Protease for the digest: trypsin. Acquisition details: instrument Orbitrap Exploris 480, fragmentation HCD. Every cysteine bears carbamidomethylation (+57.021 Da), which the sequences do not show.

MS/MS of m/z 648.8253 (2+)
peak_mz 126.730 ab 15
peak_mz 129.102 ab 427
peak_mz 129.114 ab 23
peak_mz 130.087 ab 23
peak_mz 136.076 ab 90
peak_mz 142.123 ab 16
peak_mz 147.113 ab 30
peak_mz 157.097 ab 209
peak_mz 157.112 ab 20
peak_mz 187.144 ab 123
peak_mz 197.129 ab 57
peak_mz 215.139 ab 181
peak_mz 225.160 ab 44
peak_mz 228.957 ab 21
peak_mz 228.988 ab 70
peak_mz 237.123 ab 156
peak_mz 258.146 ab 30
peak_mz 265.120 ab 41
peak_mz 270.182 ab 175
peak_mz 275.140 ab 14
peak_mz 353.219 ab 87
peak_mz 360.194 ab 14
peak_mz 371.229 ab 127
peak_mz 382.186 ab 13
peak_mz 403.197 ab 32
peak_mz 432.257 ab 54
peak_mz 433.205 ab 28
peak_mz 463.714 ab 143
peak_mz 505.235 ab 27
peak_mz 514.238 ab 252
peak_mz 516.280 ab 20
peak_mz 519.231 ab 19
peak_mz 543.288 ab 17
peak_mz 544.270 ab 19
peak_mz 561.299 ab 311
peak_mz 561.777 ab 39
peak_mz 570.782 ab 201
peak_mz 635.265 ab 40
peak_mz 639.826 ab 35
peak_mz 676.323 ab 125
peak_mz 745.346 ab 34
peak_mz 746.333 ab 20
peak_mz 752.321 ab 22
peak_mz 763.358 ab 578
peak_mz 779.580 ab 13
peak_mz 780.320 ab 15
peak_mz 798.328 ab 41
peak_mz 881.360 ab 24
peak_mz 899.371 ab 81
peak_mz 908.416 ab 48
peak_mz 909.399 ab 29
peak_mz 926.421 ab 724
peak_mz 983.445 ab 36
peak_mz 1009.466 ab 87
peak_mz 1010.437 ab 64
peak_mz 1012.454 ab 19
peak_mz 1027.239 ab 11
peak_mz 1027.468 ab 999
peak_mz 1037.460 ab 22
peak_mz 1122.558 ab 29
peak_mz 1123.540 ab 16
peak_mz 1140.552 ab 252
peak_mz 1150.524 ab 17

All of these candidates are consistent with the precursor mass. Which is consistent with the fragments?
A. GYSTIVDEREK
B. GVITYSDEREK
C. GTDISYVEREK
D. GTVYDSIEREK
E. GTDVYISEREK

The answer is B, GVITYSDEREK.

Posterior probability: 0.99
Explained peaks: y8 = 1027.468, y7 = 926.421, y6 = 763.358, a2 = 129.102, y4 = 561.299, y9 = 1140.552, y8²⁺ = 514.238, b2 = 157.097, y9²⁺ = 570.782, int IT = 215.139, b3 = 270.182, int TY-CO = 237.123, y7²⁺ = 463.714, b4 = 371.229, y5 = 676.323, int IT-CO = 187.144, imm Y = 136.076, b4-H2O = 353.219, y8-H2O = 1009.466, y8-NH3 = 1010.437, int IT-H2O = 197.129, y3 = 432.257, y7-H2O = 908.416, int TY = 265.120, y9-H2O²⁺ = 561.777, precursor-H2O²⁺ = 639.826, y6-H2O = 745.346, y2-H2O = 258.146, y1 = 147.113, y7-NH3 = 909.399, y8-H2O²⁺ = 505.235, y1-NH3 = 130.087, imm R = 129.114, y6-NH3 = 746.333, b5-H2O = 516.280, y4-NH3 = 544.270, y4-H2O = 543.288, b10 = 1150.524, y6²⁺ = 382.186